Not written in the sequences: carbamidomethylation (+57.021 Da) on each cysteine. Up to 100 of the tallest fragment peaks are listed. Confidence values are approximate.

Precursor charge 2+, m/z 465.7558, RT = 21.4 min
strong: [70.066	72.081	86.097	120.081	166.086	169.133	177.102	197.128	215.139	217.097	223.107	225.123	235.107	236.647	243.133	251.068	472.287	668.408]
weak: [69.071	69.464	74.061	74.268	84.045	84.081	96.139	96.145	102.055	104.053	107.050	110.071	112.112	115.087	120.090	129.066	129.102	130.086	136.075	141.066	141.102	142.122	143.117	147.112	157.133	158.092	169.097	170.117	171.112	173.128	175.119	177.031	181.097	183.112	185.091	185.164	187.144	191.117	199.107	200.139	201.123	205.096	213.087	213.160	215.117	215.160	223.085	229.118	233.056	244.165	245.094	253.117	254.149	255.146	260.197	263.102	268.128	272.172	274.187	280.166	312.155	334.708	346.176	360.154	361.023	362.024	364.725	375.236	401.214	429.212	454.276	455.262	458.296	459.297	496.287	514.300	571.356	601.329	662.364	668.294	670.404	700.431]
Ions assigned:
| m/z | ion |
|---|---|
| 70.066 | imm(P) |
| 72.081 | imm(V) |
| 74.061 | imm(T) |
| 120.081 | imm(F) |
| 158.092 | y1-NH3 |
| 175.119 | y1 |
| 235.107 | a2 |
| 236.647 | y4++ |
| 245.094 | b2-H2O |
| 263.102 | b2 |
| 274.187 | y2 |
| 312.155 | internal DPV |
| 334.708 | y6++ |
| 360.154 | b3 |
| 375.236 | y3 |
| 454.276 | y4-H2O |
| 455.262 | y4-NH3 |
| 472.287 | y4 |
| 571.356 | y5 |
| 668.408 | y6 |
Shortlist:
* FDPVPTVR - 98%
Elemental formula: C43H67N11O12; Theoretical neutral mass: 929.4971 Da; Bonds covered: 6 of 7; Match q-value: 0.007; Precursor neutral mass: 929.497 Da; Stretches of unproven order: F1-D2

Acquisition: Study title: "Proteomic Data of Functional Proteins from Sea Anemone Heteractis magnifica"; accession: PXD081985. Sample conditions: organism: Heteractis magnifica; material: tentacle tissue. The protease used was trypsin. The instrument was Q Exactive, and the fragmentation method was HCD.